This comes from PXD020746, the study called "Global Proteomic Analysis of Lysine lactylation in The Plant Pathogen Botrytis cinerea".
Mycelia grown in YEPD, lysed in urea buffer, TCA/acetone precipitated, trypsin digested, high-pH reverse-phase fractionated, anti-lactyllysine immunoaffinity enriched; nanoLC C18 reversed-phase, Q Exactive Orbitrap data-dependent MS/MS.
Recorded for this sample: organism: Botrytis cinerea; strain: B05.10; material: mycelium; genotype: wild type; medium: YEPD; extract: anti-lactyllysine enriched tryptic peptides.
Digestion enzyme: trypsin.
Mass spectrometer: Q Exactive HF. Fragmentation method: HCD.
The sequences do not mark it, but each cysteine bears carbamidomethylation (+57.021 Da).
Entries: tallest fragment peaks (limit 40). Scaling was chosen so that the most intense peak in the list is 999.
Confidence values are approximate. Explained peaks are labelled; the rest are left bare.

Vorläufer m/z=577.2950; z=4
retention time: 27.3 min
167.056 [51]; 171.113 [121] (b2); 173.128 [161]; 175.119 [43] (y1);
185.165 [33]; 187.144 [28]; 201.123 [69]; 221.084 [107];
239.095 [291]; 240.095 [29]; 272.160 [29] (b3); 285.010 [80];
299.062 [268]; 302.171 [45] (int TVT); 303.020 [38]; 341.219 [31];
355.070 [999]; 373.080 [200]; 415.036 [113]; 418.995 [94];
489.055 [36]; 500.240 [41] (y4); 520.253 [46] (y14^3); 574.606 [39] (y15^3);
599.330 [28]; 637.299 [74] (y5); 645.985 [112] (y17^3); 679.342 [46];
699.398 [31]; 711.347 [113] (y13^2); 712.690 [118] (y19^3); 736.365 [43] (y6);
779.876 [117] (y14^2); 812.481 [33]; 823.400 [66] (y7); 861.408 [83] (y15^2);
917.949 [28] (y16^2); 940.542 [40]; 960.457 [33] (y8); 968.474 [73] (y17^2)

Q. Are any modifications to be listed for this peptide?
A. Nope.

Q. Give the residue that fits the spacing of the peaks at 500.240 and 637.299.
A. The residue matching the gap of 137.059 is histidine (H), residue mass 137.059.

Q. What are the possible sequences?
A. AVTVTLYHGGFVTHSVHMGHR, very strong, 99%

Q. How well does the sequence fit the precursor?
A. The theoretical value, m/z 577.2957, yields a relative error of -1.3 ppm.

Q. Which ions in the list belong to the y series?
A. y1, y4, y5, y6, y7, y8, y13, y14, y15, y16, y17 and y19.

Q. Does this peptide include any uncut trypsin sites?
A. Missed sites: 0.